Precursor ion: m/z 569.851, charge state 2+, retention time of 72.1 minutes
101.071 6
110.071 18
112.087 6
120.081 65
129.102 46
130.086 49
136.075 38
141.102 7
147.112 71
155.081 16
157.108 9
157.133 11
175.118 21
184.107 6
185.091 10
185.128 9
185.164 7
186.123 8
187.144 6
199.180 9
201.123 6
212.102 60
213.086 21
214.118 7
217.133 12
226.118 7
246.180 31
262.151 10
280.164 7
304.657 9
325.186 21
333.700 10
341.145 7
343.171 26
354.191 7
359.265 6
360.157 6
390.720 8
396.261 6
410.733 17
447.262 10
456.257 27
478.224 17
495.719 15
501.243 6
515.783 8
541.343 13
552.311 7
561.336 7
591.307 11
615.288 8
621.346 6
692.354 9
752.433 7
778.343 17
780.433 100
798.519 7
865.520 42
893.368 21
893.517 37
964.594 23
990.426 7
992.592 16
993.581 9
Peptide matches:
1. RADLIPNLVK: 99%
Modifications: none; Elemental formula: C51H91N15O14; Theoretical neutral mass: 1137.6870 Da; Precursor neutral mass: 1137.687 Da; Order not shown by the fragments: R1-D3, I5-P6
Explained peaks: y1 = 147.112, y2 = 246.180, y3 = 359.265, b3 = 343.171, b4 = 456.257, b6++ = 333.700, b7 = 780.433, b7++ = 390.720, b8 = 893.517, b8++ = 447.262, b9 = 992.592, y1-H2O = 129.102, y1-NH3 = 130.086, b5-NH3 = 552.311, b6-NH3++ = 325.186, a7 = 752.433, a8 = 865.520, a9 = 964.594, precursor-NH3++ = 561.336, imm(R-NH3) = 112.087
Apparently also in the isolation window: FPDYNYYR, charge 2, m/z 569.25; its peaks: y1 = 175.118, b3 = 360.157, y3 = 501.243, y4 = 615.288, y7 = 990.426

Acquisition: The proteins had been digested by trypsin. Measured on Q Exactive (HCD).